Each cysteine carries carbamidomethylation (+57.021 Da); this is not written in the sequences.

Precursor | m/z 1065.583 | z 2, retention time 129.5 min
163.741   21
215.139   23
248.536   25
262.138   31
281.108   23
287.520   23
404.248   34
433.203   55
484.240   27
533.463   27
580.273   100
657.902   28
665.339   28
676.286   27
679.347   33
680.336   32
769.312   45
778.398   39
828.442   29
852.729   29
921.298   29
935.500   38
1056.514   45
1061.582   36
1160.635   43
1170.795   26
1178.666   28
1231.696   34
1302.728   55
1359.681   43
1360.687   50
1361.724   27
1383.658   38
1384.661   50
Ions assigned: y4 (404.248); y10 (1061.582); y11 +V (1160.635); y12 +A (1231.696); y13 +A (1302.728); b2 +TI (215.139); b8 (828.442); b5-H2O (484.240)
Proposed peptides:
- TIASELNVAAVDTNLTLAVSK [90%]
Modified residues: none | Elemental formula: C92H160N24O33 | Monoisotopic mass: 2129.1580 Da | Bond coverage: 6 of 20 | Source protein: Conserved oligomeric Golgi complex subunit 5 (COG5, Q9UP83) | Position in protein: 520-540 | Observed mass: 2129.151 Da | Residues the ladder does not order: T1-I2, A3-V8, D12-L17, A18-K21

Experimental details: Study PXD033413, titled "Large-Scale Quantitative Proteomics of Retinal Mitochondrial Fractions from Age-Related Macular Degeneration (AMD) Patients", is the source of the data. This sample is of Homo sapiens origin. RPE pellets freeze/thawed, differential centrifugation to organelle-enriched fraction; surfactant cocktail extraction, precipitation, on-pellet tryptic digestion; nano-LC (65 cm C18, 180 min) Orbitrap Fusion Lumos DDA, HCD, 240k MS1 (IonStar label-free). The sample: material: retinal pigment epithelium, organelle-enriched fraction; clinical group: no AMD (Minnesota Grading System stage 1). The proteins had been digested by trypsin. The data come from Orbitrap Fusion Lumos.